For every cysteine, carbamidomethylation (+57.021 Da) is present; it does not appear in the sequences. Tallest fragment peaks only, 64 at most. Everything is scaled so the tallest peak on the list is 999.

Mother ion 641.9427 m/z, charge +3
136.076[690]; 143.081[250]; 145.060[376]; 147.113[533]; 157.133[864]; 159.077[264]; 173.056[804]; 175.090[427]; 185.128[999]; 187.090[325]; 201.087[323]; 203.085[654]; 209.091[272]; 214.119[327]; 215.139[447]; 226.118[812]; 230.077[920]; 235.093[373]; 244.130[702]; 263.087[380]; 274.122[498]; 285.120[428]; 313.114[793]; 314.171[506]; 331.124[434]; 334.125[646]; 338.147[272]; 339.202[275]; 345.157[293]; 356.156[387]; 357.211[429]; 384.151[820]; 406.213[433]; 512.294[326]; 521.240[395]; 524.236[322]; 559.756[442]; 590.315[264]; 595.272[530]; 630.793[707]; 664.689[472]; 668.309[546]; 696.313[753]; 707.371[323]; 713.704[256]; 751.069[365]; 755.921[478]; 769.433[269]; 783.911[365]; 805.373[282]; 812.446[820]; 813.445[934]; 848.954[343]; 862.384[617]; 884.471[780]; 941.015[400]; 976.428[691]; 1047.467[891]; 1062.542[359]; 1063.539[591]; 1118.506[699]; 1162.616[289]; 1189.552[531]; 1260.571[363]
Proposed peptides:
  DGGTAMMAAAANGHFDCVK - almost certain, 99%
Molecular formula: C78H122N24O27S3
Theoretical neutral mass: 1922.8073 Da
Matched intensity: 45%
Bonds covered: 15 of 18
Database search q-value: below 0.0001
Measured neutral mass: 1922.806 Da
Assignments:
a(2): 145.060
y(1): 147.113
b(2): 173.056
int(AAA): 214.119
b(3): 230.077
int(MAA): 274.122
b(4)-H2O: 313.114
b(4): 331.124
int(AMM): 334.125
int(MAAA): 345.157
b(5)-H2O: 384.151
y(3): 406.213
y(4): 521.240
y(9)++: 524.236
y(10)++: 559.756
y(11)++: 595.272
y(12)++: 630.793
y(5): 668.309
y(13)++: 696.313
y(6): 805.373
y(7): 862.384
y(8): 976.428
y(9): 1047.467
y(10): 1118.506
y(11): 1189.552
y(12): 1260.571

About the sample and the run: The sample is from Giardia duodenalis assemblage B. Sample details: strain: WBC6; material: trophozoites; genotype: wild type (untransfected); medium: modified TYI-S-33. The proteins were cleaved with trypsin. Fragmentation: HCD; instrument: Q Exactive HF.